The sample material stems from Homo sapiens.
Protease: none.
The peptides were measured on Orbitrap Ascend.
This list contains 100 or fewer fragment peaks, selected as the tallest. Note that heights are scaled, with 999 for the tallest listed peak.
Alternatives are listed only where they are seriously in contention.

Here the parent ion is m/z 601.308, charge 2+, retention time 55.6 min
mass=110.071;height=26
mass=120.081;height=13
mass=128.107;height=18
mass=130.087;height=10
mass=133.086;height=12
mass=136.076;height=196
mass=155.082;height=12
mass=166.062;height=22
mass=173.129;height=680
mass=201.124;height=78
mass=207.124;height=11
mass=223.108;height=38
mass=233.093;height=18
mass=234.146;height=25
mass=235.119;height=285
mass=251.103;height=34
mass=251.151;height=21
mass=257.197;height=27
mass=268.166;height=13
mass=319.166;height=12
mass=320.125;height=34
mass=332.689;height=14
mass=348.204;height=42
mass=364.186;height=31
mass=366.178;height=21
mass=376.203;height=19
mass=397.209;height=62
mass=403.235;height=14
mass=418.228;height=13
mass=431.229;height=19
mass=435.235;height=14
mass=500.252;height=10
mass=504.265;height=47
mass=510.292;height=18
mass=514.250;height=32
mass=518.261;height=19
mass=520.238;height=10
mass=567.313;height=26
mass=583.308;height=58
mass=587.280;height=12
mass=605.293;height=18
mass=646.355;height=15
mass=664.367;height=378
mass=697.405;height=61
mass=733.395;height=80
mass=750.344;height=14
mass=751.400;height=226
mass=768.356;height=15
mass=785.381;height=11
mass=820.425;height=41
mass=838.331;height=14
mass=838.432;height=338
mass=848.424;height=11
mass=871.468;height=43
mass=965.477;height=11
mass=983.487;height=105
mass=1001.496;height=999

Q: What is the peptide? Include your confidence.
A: SIYSSPGLYSK (99%)

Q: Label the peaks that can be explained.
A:
- 1001.496: y9
- 173.129: a2
- 664.367: y6
- 838.432: y8
- 751.400: y7
- 136.076: imm(Y)
- 983.487: y9-H2O
- 733.395: y7-H2O
- 201.124: b2
- 397.209: y3
- 820.425: y8-H2O
- 223.108: YS-CO internal
- 251.103: YS internal
- 364.186: b3
- 567.313: y5
- 234.146: y2
- 431.229: PGLY internal
- 518.261: PGLYS internal
- 376.203: y7^2
- 233.093: YS-H2O internal
- 510.292: y4
- 646.355: y6-H2O
- 332.689: y6^2
- 268.166: PGL internal
- 155.082: PG internal
- 520.238: b5-H2O
- 130.087: y1-NH3

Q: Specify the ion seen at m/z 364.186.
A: The m/z 364.186 peak is b3, meaning the first 3 residues (SIY), charge 1+.

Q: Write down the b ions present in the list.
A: b2 and b3.